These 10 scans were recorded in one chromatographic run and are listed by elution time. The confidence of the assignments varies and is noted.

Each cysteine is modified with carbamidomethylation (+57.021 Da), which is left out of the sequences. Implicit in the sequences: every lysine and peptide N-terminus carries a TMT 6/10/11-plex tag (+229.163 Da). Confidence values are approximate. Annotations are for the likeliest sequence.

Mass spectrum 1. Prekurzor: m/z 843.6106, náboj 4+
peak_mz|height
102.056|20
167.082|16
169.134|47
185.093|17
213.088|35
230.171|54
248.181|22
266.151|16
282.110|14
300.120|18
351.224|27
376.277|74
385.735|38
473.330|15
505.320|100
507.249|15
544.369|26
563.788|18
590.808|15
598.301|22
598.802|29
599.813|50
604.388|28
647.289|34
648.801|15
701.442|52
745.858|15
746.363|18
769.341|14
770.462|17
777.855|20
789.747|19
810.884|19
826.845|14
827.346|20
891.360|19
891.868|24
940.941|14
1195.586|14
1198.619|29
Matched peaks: 376.277: y1 +K, 505.320: y2 +E, 604.388: y3 +V, 701.442: y4 +P, 351.224: y4++, 648.801: y9++, 770.462: y5-H3PO4, 385.735: y5-H3PO4++, 1198.619: y9-H3PO4, 599.813: y9-H3PO4++, 507.249: b7-H3PO4++, 563.788: b8-H3PO4++, 647.289: b9-H3PO4++, 769.341: b11-H3PO4++, 826.845: b12-H3PO4++, 891.360: b13-H3PO4++, 185.093: PD-CO internal, 213.088: PD internal, 282.110: PDS-H2O internal, 300.120: PDS internal, 102.056: Imm-E, 230.171: whole tag, 827.346: b12-H3PO4++ 13C, 891.868: b13-H3PO4++ 13C
Matches:
  DENERAS[Phospho]LS[Phospho]PM[Oxidation]DEPVPDSES[Phospho]PVEK (confident, 98%)
Calculated mass: 3370.4008 Da
Error: +3.7 ppm
Organism: Mus musculus

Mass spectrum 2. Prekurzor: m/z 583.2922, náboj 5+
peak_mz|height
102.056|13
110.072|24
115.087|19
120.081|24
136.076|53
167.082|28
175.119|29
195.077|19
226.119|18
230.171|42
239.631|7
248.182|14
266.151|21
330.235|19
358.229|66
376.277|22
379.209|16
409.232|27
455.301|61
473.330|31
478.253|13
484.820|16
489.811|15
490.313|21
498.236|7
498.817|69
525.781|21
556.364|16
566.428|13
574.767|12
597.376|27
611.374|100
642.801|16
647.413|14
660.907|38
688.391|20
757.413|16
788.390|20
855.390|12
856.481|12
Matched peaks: 175.119: y1 +R, 409.232: y3 +PH, 358.229: b1 +Q, 455.301: b4++ +PPK, 498.817: b5++ +S, 611.374: b7++ +PQ, 660.907: b8++ +V, 478.253: y4-H3PO4, 239.631: y4-H3PO4++, 688.391: y6-H3PO4, 855.390: y7-H3PO4, 489.811: b5-H2O++, 330.235: a1, 226.119: PQ internal, 110.072: Imm-H, 136.076: Imm-Y, 230.171: whole tag
Matches:
  QPPKSPQVLYS[Phospho]PVS[Phospho]PLS[Phospho]PHR (tentative, 45%)
  QPPKSPQVLY[Phospho]SPVS[Phospho]PLS[Phospho]PHR (doubtful, 20%)
  other (doubtful, 35%)

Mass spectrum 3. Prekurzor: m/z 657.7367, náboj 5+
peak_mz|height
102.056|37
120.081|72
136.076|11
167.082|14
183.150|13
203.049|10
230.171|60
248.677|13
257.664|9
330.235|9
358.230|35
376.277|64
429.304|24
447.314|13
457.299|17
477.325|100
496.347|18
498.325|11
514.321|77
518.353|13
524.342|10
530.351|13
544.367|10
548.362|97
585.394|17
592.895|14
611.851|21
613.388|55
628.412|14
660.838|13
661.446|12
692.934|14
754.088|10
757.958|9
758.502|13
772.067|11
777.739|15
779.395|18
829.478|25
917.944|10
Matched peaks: 376.277: y1 +K, 477.325: y2 +T, 548.362: y3 +A, 661.446: y4 +L, 758.502: y5 +P, 358.230: b1 +Q, 457.299: b2 +V, 514.321: b3 +G, 613.388: b4 +V, 530.351: y3-H2O, 592.895: y7-H3PO4++, 628.412: y8-H3PO4++, 692.934: y9-H3PO4++, 829.478: b6-H3PO4, 660.838: b10-H3PO4++, 330.235: a1, 429.304: a2, 585.394: a4, 102.056: Imm-E, 120.081: Imm-F, 230.171: whole tag
Matches:
  QVGVFS[Phospho]PARS[Phospho]PGTEEAKS[Phospho]PLATK (fairly confident, 95%)
Calculated mass: 3283.6265 Da
Error: +6.3 ppm
Organism: Mus musculus

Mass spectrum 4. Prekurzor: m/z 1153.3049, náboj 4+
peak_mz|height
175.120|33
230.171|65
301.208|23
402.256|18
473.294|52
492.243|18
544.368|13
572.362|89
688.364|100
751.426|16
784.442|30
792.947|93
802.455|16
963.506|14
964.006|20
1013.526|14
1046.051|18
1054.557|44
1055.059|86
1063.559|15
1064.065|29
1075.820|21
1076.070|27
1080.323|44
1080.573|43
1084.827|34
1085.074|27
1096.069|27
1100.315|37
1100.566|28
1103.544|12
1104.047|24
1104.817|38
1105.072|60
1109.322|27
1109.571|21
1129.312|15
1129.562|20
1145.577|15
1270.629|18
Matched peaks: 175.120: y1 +R, 492.243: y4 +TSE, 688.364: y6 +PV, 1103.544: y17++, 301.208: b1 +A, 402.256: b2 +T, 473.294: b3 +A, 572.362: b4 +V, 784.442: b6 +PD, 751.426: b10++, 1054.557: y17-H3PO4++, 792.947: b11-H3PO4++, 963.506: b14-H3PO4++, 1063.559: b16-H3PO4++, 1104.047: b16-NH3++, 544.368: a4, 230.171: whole tag, 964.006: b14-H3PO4++ 13C, 1055.059: y17-H3PO4++ 13C, 1064.065: b16-H3PO4++ 13C
Matches:
  ATAVPDSLCKT[Phospho]PEDIST[Phospho]PPEGTKPCLQT[Phospho]PVTSER (tentative, 45%)
  ATAVPDS[Phospho]LCKTPEDIST[Phospho]PPEGTKPCLQT[Phospho]PVTSER (doubtful, 25%)
  ATAVPDSLCKT[Phospho]PEDIS[Phospho]TPPEGTKPCLQT[Phospho]PVTSER (doubtful, 10%)
  other (doubtful, 20%)

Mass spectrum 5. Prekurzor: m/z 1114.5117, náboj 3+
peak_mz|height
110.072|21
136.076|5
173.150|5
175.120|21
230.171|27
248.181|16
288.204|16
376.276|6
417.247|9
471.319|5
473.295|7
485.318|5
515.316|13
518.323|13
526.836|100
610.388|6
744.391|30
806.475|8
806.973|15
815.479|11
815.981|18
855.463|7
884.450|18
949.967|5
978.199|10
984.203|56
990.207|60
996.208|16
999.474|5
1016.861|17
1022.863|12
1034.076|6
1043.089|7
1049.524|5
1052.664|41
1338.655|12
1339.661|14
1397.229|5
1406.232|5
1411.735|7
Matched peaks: 175.120: y1 +R, 288.204: y2 +L, 417.247: y3 +E, 744.391: y6 +PTE, 515.316: b2 +ER, 485.318: b4++ +PK, 884.450: y8-H3PO4, 999.474: y9-H3PO4, 1338.655: y12-H3PO4, 1052.664: b5-H3PO4, 526.836: b5-H3PO4++, 230.171: whole tag, 1339.661: y12-H3PO4 13C
Matches:
  ERPKT[Phospho]PPS[Phospho]NLS[Phospho]PIEDAS[Phospho]PTEELR (fairly confident, 90%)
Calculated mass: 3340.4837 Da
Error: +8.8 ppm
Organism: Mus musculus

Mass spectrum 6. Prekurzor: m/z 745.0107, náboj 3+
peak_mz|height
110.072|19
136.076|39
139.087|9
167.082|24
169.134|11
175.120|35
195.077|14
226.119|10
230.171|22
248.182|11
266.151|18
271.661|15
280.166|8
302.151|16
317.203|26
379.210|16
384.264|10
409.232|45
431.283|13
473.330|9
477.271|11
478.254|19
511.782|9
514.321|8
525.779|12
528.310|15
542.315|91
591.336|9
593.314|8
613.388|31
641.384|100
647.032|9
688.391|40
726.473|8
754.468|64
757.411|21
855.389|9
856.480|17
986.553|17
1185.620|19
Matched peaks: 175.120: y1 +R, 409.232: y3 +PH, 317.203: b1 +S, 542.315: b3 +PQ, 641.384: b4 +V, 754.468: b5 +L, 478.254: y4-H3PO4, 591.336: y5-H3PO4, 688.391: y6-H3PO4, 855.389: y7-H3PO4, 986.553: b7-H3PO4, 514.321: a3, 613.388: a4, 726.473: a5, 226.119: PQ internal, 110.072: Imm-H, 136.076: Imm-Y, 230.171: whole tag
Matches:
  SPQVLYS[Phospho]PVS[Phospho]PLS[Phospho]PHR (fairly confident, 95%)
Calculated mass: 2231.9985 Da
Error: +5.2 ppm
Organism: Mus musculus

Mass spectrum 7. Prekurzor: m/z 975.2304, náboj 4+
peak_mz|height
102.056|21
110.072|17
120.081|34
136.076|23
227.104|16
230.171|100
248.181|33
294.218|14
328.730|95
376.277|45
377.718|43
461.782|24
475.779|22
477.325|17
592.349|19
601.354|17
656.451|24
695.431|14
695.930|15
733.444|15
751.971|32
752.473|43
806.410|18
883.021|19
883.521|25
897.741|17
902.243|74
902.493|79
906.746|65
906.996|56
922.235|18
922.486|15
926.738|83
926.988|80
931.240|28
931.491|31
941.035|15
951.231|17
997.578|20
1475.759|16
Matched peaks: 376.277: y1 +K, 477.325: y2 +T, 733.444: y4 +QQ, 695.431: y8++, 751.971: y9++ +I, 883.021: y11++ +FD, 294.218: b1++ +K, 377.718: b2++ +S[Phospho], 475.779: b4++ +PV, 656.451: b2-H3PO4, 328.730: b2-H3PO4++, 102.056: Imm-E, 120.081: Imm-F, 230.171: whole tag, 695.930: y8++ 13C, 752.473: y9++ 13C, 883.521: y11++ 13C
Matches:
  KS[Phospho]PVFS[Phospho]DEDS[Phospho]DLDFDIGKLEQQTK (fairly confident, 90%)
Calculated mass: 3896.8587 Da
Error: +8.7 ppm
Organism: Mus musculus

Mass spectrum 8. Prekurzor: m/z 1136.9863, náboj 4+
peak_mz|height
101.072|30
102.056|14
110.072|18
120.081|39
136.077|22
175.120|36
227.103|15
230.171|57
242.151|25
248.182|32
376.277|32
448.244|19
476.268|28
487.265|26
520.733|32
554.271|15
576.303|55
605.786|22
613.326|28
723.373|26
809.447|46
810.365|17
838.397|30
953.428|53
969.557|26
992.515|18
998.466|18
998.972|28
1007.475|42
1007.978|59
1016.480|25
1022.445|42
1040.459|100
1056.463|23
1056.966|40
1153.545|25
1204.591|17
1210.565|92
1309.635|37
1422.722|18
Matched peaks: 175.120: y1 +R, 476.268: y4 +GML, 613.326: y5 +H, 809.447: y7 +PV, 448.244: b2 +SM, 576.303: b3 +Q, 723.373: b4 +F, 838.397: b5 +D, 953.428: b6 +D, 1040.459: b7 +S, 1153.545: b8 +I, 1210.565: b9 +G, 1309.635: b10 +V, 1422.722: b11 +L, 992.515: y9-H3PO4, 554.271: y10-H3PO4++, 1204.591: y11-H3PO4, 1056.463: y19-H3PO4++, 1022.445: b7-H2O, 242.151: LQ internal, 101.072: Imm-Q, 110.072: Imm-H, 120.081: Imm-F, 230.171: whole tag, 1056.966: y19-H3PO4++ 13C
Matches:
  SMQFDDSIGVLQANSQGFT[Phospho]PPGMDRSS[Phospho]PDNS[Phospho]PVHGMLR (tentative, 45%)
  SMQFDDSIGVLQANS[Phospho]QGFTPPGMDRSS[Phospho]PDNS[Phospho]PVHGMLR (doubtful, 15%)
  SMQFDDSIGVLQANS[Phospho]QGFT[Phospho]PPGMDRSSPDNS[Phospho]PVHGMLR (doubtful, 10%)
  SMQFDDSIGVLQANSQGFT[Phospho]PPGMDRS[Phospho]SPDNS[Phospho]PVHGMLR (doubtful, 10%)
  other (doubtful, 20%)
Organism: Mus musculus

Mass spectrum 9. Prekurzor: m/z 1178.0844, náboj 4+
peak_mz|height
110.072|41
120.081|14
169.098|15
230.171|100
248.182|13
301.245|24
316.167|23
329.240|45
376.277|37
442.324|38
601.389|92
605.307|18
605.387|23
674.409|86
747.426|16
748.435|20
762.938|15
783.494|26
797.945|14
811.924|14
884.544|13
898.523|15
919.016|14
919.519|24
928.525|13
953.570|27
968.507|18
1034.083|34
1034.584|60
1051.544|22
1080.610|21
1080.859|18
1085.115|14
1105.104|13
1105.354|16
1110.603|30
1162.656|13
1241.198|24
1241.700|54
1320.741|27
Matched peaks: 376.277: y1 +K, 601.389: y3 +PQ, 329.240: b1 +V, 442.324: b2 +L, 605.387: b3 +Y, 783.494: y5-H3PO4, 898.523: y6-H3PO4, 1110.603: y8-H3PO4, 1320.741: y10-H3PO4, 1034.083: y14-H3PO4++, 1241.198: y18-H3PO4++, 674.409: b4-H3PO4, 884.544: b6-H3PO4, 1051.544: b7-H3PO4, 301.245: a1, 169.098: PA internal, 316.167: PAF internal, 605.307: PGHALE internal, 747.426: PYEK internal, 110.072: Imm-H, 120.081: Imm-F, 230.171: whole tag, 1034.584: y14-H3PO4++ 13C, 1241.700: y18-H3PO4++ 13C
Matches:
  VLYS[Phospho]PIS[Phospho]PLS[Phospho]PGHALEPAFVPYEKPLPDDIS[Phospho]PQK (fairly confident, 90%)
Calculated mass: 4708.2934 Da
Error: +3.2 ppm
Organism: Mus musculus

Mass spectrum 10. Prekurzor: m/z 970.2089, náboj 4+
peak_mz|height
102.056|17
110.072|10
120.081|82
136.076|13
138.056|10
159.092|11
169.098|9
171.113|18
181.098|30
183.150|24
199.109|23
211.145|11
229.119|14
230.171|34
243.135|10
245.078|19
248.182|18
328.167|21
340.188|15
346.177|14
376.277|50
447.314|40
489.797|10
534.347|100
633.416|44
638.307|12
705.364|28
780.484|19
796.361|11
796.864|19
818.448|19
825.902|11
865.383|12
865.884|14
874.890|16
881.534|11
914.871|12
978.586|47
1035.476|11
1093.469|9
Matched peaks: 376.277: y1 +K, 447.314: y2 +A, 534.347: y3 +S, 633.416: y4 +V, 780.484: y5 +F, 881.534: y6 +T, 978.586: y7 +P, 489.797: y7++, 796.361: b9-H3PO4++, 171.113: PT-CO internal, 181.098: PT-H2O internal, 183.150: PI-CO internal, 199.109: PT internal, 211.145: PI internal, 229.119: ID internal, 243.135: IE internal, 245.078: DE internal, 328.167: FPT-H2O internal, 340.188: PIE internal, 346.177: FPT internal, 102.056: Imm-E, 120.081: Imm-F, 230.171: whole tag, 796.864: b9-H3PO4++ 13C
Matches:
  M[Oxidation]KES[Phospho]ET[Phospho]FSDSS[Phospho]PIEIIDEFPTFVSAK (doubtful, 25%)
  M[Oxidation]KES[Phospho]ETFS[Phospho]DSS[Phospho]PIEIIDEFPTFVSAK (doubtful, 25%)
  M[Oxidation]KESET[Phospho]FS[Phospho]DSS[Phospho]PIEIIDEFPTFVSAK (doubtful, 15%)
  M[Oxidation]KES[Phospho]ET[Phospho]FSDS[Phospho]SPIEIIDEFPTFVSAK (doubtful, 5%)
  other (doubtful, 30%)

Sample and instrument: The origin of the sample is Mus musculus. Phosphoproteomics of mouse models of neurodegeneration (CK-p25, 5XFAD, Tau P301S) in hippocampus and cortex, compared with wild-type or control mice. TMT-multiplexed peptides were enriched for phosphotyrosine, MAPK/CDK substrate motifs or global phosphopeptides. Sample details: method: TMT labelled, phosphopeptide enrichment, LC-MS/MS. Protein digestion was performed with trypsin. For these spectra the fragmentation method was HCD.